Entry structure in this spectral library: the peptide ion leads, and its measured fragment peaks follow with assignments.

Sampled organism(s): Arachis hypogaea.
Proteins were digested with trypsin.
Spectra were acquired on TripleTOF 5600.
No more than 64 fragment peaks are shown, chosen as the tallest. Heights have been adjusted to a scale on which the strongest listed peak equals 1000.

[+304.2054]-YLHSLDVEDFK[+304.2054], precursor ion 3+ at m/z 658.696
#1 [110.070,787] immonium H
#2 [130.063,89]
#3 [133.060,75]
#4 [136.072,160]
#5 [141.095,173]
#6 [143.101,234]
#7 [145.094,75]
#8 [145.104,166]
#9 [147.107,179]
#10 [159.091,211]
#11 [161.112,89]
#12 [163.111,117]
#13 [173.129,112]
#14 [175.116,98]
#15 [187.105,94]
#16 [201.182,559]
#17 [203.182,229]
#18 [215.115,107]
#19 [219.193,305]
#20 [221.194,118]
#21 [225.091,94]
#22 [305.210,175] cleaved tag
#23 [316.156,79]
#24 [323.216,80]
#25 [344.150,71]
#26 [359.709,173] b3^2+
#27 [376.245,66]
#28 [380.221,60]
#29 [389.234,61]
#30 [404.260,75]
#31 [418.302,75]
#32 [419.253,84]
#33 [440.268,101]
#34 [440.289,150] a1
#35 [451.310,272] y1
#36 [451.328,253]
#37 [468.273,1000] b1
#38 [508.263,102]
#39 [553.352,70]
#40 [553.375,108] a2
#41 [579.370,103]
#42 [581.357,803] b2
#43 [598.375,108] y2
#44 [598.400,150]
#45 [690.428,190] a3
#46 [713.424,61] y3
#47 [718.389,71]
#48 [787.435,164] b4-H2O
#49 [805.448,225] b4
#50 [842.452,103] y4
#51 [842.485,75]
#52 [844.466,60]
#53 [872.515,84]
#54 [900.520,68] b5-H2O
#55 [931.527,57]
#56 [1013.624,66]
#57 [1033.553,404] b6
#58 [1056.563,61] y6
#59 [1089.619,93]
#60 [1090.587,253]
#61 [1090.599,93]
#62 [1188.654,115]
#63 [1256.676,62] y8
#64 [1302.755,72]
Chance of being right: 0.99

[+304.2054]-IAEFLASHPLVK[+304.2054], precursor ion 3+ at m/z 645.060
#1 [110.070,1000] immonium H
#2 [136.075,171]
#3 [141.098,242]
#4 [143.102,243]
#5 [145.098,129]
#6 [145.106,202]
#7 [147.108,250]
#8 [161.109,124]
#9 [163.100,107]
#10 [163.112,102]
#11 [183.147,332]
#12 [201.182,586]
#13 [203.175,100]
#14 [203.185,159]
#15 [205.190,112]
#16 [211.142,266]
#17 [215.119,103]
#18 [219.193,366]
#19 [221.193,125]
#20 [255.084,123]
#21 [259.093,124]
#22 [305.209,426] cleaved tag
#23 [314.188,116]
#24 [390.294,119] a1
#25 [399.225,117]
#26 [418.294,651] b1
#27 [419.254,201]
#28 [451.317,715] y1
#29 [489.330,404] b2
#30 [518.314,146]
#31 [532.328,143]
#32 [532.354,143]
#33 [550.381,319] y2
#34 [550.397,118]
#35 [590.401,106]
#36 [618.372,652] b3
#37 [618.399,159]
#38 [636.399,107]
#39 [663.467,131] y3
#40 [707.444,112]
#41 [716.364,224]
#42 [737.436,171]
#43 [740.430,117]
#44 [760.488,160]
#45 [760.516,355] y4
#46 [760.548,148]
#47 [761.537,223]
#48 [765.422,178]
#49 [765.445,787] b4
#50 [765.480,212]
#51 [872.564,102]
#52 [878.500,153]
#53 [878.532,137] b5
#54 [879.555,106]
#55 [932.541,101]
#56 [949.542,220]
#57 [949.573,142] b6
#58 [1018.552,164]
#59 [1018.591,125] b7-H2O
#60 [1018.638,113]
#61 [1036.605,207] b7
#62 [1089.548,117]
#63 [1188.625,164]
#64 [1933.148,268]
Chance of being right: 0.99

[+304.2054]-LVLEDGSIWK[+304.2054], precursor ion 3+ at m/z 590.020
#1 [110.072,247]
#2 [136.077,212]
#3 [141.100,173]
#4 [143.102,193]
#5 [145.100,130]
#6 [145.112,101]
#7 [147.108,198]
#8 [159.091,246] immonium W
#9 [163.109,106]
#10 [175.120,130]
#11 [200.140,150]
#12 [201.184,563]
#13 [203.184,116]
#14 [205.191,101]
#15 [219.194,482]
#16 [221.191,146]
#17 [227.102,116]
#18 [228.138,140]
#19 [253.084,110]
#20 [255.087,217]
#21 [259.092,257]
#22 [305.211,307] cleaved tag
#23 [341.222,134]
#24 [418.297,625] b1
#25 [440.272,297]
#26 [440.290,98]
#27 [451.319,1000] y1
#28 [461.318,116]
#29 [508.331,130]
#30 [517.361,340] b2
#31 [517.381,194]
#32 [517.393,125]
#33 [533.317,112]
#34 [533.332,136]
#35 [538.338,136]
#36 [538.360,178]
#37 [541.274,217]
#38 [620.052,126]
#39 [620.367,130]
#40 [620.375,111] y2-NH3
#41 [630.451,173] b3
#42 [637.383,336]
#43 [637.413,296]
#44 [638.403,139]
#45 [680.371,164]
#46 [680.402,130]
#47 [688.342,100]
#48 [737.517,115]
#49 [759.489,121] b4
#50 [793.470,153]
#51 [874.542,130]
#52 [931.557,120]
#53 [978.577,112]
#54 [978.658,192]
#55 [988.459,138]
#56 [990.579,109] a7
#57 [1000.532,156]
#58 [1000.562,222] b7-H2O
#59 [1000.596,140]
#60 [1018.576,168] b7
#61 [1091.717,100]
#62 [1117.569,110]
#63 [1179.623,243]
#64 [1277.781,328]
Chance of being right: 0.99

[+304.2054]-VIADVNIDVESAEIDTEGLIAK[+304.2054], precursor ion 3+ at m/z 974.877
#1 [136.075,136]
#2 [141.095,169]
#3 [143.099,170]
#4 [147.109,132]
#5 [163.102,123]
#6 [175.119,164]
#7 [191.108,125]
#8 [199.070,118]
#9 [201.119,268]
#10 [201.171,124]
#11 [201.182,526]
#12 [205.188,175]
#13 [212.097,149]
#14 [215.105,125]
#15 [219.193,305]
#16 [221.194,149]
#17 [228.130,130]
#18 [229.121,124]
#19 [255.086,188]
#20 [300.154,201] internal IAD
#21 [305.210,359] cleaved tag
#22 [314.206,168]
#23 [344.145,131] internal DVE
#24 [392.240,118]
#25 [395.161,134]
#26 [404.270,656]
#27 [404.287,452] b1
#28 [442.233,129]
#29 [451.302,420]
#30 [451.317,468] y1
#31 [517.369,526] b2
#32 [522.347,1000] y2
#33 [522.370,245]
#34 [539.205,135]
#35 [572.833,142]
#36 [588.393,292] b3
#37 [628.292,122]
#38 [635.427,389]
#39 [703.418,955] b4
#40 [703.455,333]
#41 [802.471,221]
#42 [802.497,419] b5
#43 [802.530,240]
#44 [805.541,265] y5
#45 [805.572,148]
#46 [916.512,438]
#47 [916.532,393] b6
#48 [916.565,521]
#49 [916.585,137] y6-H2O
#50 [948.545,136]
#51 [1029.584,123]
#52 [1029.622,428] b7
#53 [1132.521,148]
#54 [1144.614,182]
#55 [1144.642,638] b8
#56 [1144.680,215]
#57 [1145.666,208]
#58 [1145.704,129]
#59 [1150.638,135]
#60 [1175.718,123]
#61 [1243.689,155]
#62 [1243.728,272] b9
#63 [1263.745,137] y9
#64 [1371.723,157]
Chance of being right: 0.99

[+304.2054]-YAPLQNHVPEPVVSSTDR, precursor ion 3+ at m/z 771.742
#1 [110.071,283] immonium H
#2 [139.086,89]
#3 [141.094,152]
#4 [143.100,309]
#5 [145.099,93]
#6 [145.110,170]
#7 [147.111,125]
#8 [159.104,88]
#9 [163.111,140]
#10 [169.136,87]
#11 [175.119,201] y1
#12 [197.124,87]
#13 [201.183,365]
#14 [202.184,97]
#15 [203.185,131]
#16 [219.192,317]
#17 [221.193,125]
#18 [227.102,103]
#19 [242.152,81]
#20 [305.214,239] cleaved tag
#21 [390.300,95]
#22 [404.267,76]
#23 [418.298,458]
#24 [440.279,103] a1
#25 [451.319,228]
#26 [468.263,180]
#27 [468.288,98]
#28 [501.333,114]
#29 [511.312,77] a2
#30 [519.340,136]
#31 [539.305,342] b2
#32 [539.335,109]
#33 [542.309,87]
#34 [550.813,99]
#35 [564.799,81] b7^2+
#36 [580.348,66]
#37 [632.432,119]
#38 [664.326,76] y6
#39 [682.413,84]
#40 [689.377,84] internal PLQNHV
#41 [749.452,98] b4
#42 [760.509,92]
#43 [860.456,233] y8
#44 [877.492,113] b5
#45 [909.542,97]
#46 [991.524,152]
#47 [991.568,196] b6
#48 [1010.588,102]
#49 [1086.504,165]
#50 [1086.540,660] y10
#51 [1086.572,258]
#52 [1087.607,73]
#53 [1122.672,114]
#54 [1123.650,76]
#55 [1128.644,82]
#56 [1236.738,229]
#57 [1236.801,105]
#58 [1238.634,66]
#59 [1413.844,82]
#60 [1477.836,147]
#61 [1521.962,76]
#62 [1540.928,1000]
#63 [1541.780,202]
#64 [1542.930,81]
Chance of being right: 0.99